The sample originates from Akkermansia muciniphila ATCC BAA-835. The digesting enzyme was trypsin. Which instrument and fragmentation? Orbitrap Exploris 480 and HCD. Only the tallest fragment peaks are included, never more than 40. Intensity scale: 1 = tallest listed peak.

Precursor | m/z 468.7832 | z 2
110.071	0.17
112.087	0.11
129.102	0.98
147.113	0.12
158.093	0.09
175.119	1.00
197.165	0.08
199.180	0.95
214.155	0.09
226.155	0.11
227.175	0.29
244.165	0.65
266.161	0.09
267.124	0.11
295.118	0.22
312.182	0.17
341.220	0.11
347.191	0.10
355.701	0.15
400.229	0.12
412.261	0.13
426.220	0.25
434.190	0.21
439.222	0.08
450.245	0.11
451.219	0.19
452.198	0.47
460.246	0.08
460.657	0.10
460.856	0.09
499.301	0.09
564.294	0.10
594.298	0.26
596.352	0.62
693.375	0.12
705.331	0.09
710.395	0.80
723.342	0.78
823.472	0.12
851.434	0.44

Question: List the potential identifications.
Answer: LINPSHKK (confidence 0.90)

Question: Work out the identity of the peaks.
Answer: y1 (147.113), y4 (499.301), y5 (596.352), y6 (710.395), y6(2+) (355.701), y7 (823.472), b2 (227.175), b3 (341.220), y1-18 (129.102), y6-17 (693.375), y6-17(2+) (347.191), a2 (199.180), internal PSHK (450.245), immonium H (110.071)

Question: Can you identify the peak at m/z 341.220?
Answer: At m/z 341.220: b3, corresponding to the first 3 residues (LIN), charge 1+.

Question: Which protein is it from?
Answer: site-specific DNA-methyltransferase (adenine-specific) (Amuc_1915, B2UNL2), residues 110 to 117.